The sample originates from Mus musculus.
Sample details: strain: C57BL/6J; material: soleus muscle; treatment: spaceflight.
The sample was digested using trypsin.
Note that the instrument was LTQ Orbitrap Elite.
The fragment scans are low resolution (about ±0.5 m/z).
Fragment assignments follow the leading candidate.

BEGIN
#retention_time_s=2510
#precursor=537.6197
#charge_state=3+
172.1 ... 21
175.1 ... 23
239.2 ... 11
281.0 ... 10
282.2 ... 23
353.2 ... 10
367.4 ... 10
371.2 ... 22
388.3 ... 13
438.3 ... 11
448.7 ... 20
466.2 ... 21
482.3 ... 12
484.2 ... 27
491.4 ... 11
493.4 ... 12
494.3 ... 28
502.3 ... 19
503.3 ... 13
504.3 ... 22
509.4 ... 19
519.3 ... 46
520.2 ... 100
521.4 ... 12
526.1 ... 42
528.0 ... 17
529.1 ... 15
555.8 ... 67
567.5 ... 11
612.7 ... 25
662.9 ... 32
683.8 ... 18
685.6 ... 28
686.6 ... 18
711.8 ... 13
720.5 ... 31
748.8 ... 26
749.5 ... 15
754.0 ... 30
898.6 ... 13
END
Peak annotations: y4 = 482.3, y7++ +K[+57.0215]TQ = 448.7, y9++ +TI = 555.8, y10++ +I = 612.7, y11++ +T = 662.9, y12++ +D = 720.5, y13++ +G = 748.8, b2 +NG = 172.1, b4 +DT = 388.3, b5-NH3 = 484.2, b4-NH3 or y9+++ = 371.2
Top hit: NGDTITIK[+57.0215]TQSTFK
Assignment confidence: leaning, 70%
Competing matches: something unlisted - doubtful, 30%